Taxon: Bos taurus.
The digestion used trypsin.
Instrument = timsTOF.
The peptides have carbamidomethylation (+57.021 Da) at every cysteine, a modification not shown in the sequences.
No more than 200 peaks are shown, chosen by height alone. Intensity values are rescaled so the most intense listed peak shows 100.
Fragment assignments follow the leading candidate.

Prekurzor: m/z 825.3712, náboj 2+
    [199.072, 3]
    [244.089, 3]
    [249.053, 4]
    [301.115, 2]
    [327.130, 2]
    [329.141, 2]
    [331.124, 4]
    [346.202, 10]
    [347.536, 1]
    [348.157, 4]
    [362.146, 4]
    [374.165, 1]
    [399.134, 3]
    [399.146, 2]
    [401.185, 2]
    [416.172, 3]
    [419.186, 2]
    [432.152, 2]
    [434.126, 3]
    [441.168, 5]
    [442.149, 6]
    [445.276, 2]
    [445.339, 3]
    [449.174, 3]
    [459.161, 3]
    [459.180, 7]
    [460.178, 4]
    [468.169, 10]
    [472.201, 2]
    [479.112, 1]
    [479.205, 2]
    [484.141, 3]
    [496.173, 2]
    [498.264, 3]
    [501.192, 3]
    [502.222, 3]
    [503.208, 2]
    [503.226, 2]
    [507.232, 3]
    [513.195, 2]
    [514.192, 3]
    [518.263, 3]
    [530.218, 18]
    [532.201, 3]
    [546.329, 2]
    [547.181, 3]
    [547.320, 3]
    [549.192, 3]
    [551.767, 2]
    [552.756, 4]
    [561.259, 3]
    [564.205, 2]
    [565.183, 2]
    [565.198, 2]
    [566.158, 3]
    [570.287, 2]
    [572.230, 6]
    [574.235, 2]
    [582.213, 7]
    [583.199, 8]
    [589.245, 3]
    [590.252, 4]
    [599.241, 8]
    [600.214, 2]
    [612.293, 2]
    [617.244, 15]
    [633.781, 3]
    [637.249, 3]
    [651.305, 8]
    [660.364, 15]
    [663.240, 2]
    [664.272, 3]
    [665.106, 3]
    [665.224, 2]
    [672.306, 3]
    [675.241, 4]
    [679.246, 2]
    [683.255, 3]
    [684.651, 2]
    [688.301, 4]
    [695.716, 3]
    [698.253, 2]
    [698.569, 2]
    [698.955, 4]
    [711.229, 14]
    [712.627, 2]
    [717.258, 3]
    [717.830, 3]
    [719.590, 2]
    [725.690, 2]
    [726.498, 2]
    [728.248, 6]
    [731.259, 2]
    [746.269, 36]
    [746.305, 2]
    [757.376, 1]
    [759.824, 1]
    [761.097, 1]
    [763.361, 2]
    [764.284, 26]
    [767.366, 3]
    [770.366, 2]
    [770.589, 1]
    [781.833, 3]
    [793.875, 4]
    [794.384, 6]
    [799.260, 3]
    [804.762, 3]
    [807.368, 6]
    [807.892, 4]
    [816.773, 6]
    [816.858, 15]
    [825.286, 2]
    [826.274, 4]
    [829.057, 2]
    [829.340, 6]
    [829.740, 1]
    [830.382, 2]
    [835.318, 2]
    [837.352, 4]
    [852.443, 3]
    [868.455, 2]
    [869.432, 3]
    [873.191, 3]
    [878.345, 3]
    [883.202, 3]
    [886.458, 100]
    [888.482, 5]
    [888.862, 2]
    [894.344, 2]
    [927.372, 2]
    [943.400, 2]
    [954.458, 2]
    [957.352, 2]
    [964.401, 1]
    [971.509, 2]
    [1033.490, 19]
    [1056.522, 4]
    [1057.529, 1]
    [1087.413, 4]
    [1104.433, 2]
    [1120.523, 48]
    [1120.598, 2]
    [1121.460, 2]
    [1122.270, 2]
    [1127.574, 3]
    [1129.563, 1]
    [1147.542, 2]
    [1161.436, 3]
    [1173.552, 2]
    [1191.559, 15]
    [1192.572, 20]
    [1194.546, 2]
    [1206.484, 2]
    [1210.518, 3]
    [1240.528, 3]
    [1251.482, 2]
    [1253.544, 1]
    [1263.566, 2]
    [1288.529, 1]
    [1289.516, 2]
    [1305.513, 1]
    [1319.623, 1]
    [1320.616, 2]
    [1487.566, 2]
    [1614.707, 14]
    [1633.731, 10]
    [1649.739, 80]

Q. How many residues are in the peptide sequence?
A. 15 residues long.

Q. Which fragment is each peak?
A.
mz,ion
346.202,y3
445.276,y4
546.329,y5
660.364,y6
886.458,y8
1033.490,y9
1120.523,y10
1191.559,y11
1319.623,y12
717.830,y13++
331.124,b3
459.180,b4
530.218,b5
617.244,b6
764.284,b7
1104.433,b10
868.455,y8-H2O
869.432,y8-NH3
1056.522,y10-CH4SO
551.767,y10-H2O++
1173.552,y11-H2O
651.305,y12-H2O++
199.072,b2-NH3
441.168,b4-H2O
442.149,b4-NH3
513.195,b5-NH3
599.241,b6-H2O
600.214,b6-NH3
746.269,b7-H2O
502.222,a5
816.858,prec-NH3++
1649.739,prec
244.089,internal DQ
416.172,internal TDQA
612.293,internal PENTVA
503.226,a5 isotope
1057.529,y10-CH4SO isotope
1192.572,y11 isotope
1320.616,y12 isotope

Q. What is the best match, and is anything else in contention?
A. NTDQASM[Oxidation]PENTVAQK
Chance of being right: 99%

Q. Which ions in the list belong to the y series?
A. y3, y4, y5, y6, y8, y9, y10, y11, y12 and y13.

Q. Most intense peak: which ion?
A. The peak at m/z 886.458 is the ion y8, which here means the last 8 residues (PENTVAQK), charge 1+.